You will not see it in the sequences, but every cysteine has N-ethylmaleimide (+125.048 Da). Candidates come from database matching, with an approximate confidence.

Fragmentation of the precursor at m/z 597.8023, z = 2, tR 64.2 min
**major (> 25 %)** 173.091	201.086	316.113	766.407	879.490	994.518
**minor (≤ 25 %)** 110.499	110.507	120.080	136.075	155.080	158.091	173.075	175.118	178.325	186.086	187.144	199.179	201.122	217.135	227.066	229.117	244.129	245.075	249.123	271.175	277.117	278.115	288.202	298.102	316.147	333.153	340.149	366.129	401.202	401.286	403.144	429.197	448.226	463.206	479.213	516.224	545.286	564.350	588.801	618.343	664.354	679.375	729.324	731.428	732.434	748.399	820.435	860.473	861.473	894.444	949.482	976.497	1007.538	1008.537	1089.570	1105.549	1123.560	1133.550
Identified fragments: 136.075 -> imm Y | 158.091 -> y1-NH3 | 173.091 -> a2 | 175.118 -> y1 | 201.086 -> b2 | 201.122 -> int IS | 227.066 -> int ED-H2O | 229.117 -> int DI | 245.075 -> int ED | 271.175 -> y2-NH3 | 288.202 -> y2 | 298.102 -> b3-H2O | 316.113 -> b3 | 316.147 -> int DIS | 366.129 -> int SDY | 401.202 -> a4 | 401.286 -> y3 | 429.197 -> b4 | 479.213 -> int ISDY | 516.224 -> b5 | 564.350 -> y4 | 588.801 -> precursor-H2O^2 | 679.375 -> y5 | 748.399 -> y6-H2O | 766.407 -> y6 | 861.473 -> y7-H2O | 879.490 -> y7 | 976.497 -> y8-H2O | 994.518 -> y8 | 1105.549 -> y9-H2O | 1123.560 -> y9
Suggested sequence: AEDISDYILR
ID confidence: 99%
Modified residues: none; Formula: C52H83N13O19; Theoretical neutral mass: 1193.5928 Da; Error: -2.3 ppm; Bond coverage: 9 of 9; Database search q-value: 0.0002; Precursor neutral mass: 1193.590 Da; Order taken from the database: none

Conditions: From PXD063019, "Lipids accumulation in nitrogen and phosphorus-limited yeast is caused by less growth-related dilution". The study's record names Yarrowia lipolytica and Rhodotorula toruloides. The sample: strain: IFO0880; material: cells; method: label-free data-dependent acquisition, Orbitrap Fusion Lumos. The proteins were cleaved with trypsin. Fragmented using HCD.